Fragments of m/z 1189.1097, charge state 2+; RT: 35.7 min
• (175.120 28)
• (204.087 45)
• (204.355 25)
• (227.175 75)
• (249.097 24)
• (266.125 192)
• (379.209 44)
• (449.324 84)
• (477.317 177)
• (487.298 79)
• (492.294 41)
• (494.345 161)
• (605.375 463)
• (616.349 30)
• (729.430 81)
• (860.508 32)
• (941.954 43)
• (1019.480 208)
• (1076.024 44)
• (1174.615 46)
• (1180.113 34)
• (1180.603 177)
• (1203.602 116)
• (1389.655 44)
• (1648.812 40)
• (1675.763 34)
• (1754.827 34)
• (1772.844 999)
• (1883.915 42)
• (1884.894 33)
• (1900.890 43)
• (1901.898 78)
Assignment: ILIHQPSAQGEGQSSDIEIQAR
P(correct): 75%
Next best: ILIHQPSAQGEGQSSDLEIQAR, 25%
Ion assignments (best match):
y1: 175.120
b2: 227.175
internal-HQ: 266.125
internal-IHQ: 379.209
a4: 449.324
b4: 477.317
y4: 487.298
internal-LIHQ: 492.294
b5: 605.375
y5: 616.349
y6: 729.430
b8: 860.508
y18-H2O++: 941.954
y19++: 1019.480
y20++: 1076.024
b11: 1174.615
prec-H2O++: 1180.113
prec-NH3++: 1180.603
y11: 1203.602
y13: 1389.655
b16: 1648.812
y16: 1675.763
y17-H2O: 1754.827
y17: 1772.844
y18: 1900.890
y18 iso1: 1901.898

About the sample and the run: Species sampled: Frankia alni. The sample: strain: ACN14a. Digested with trypsin. The data come from Q Exactive HF.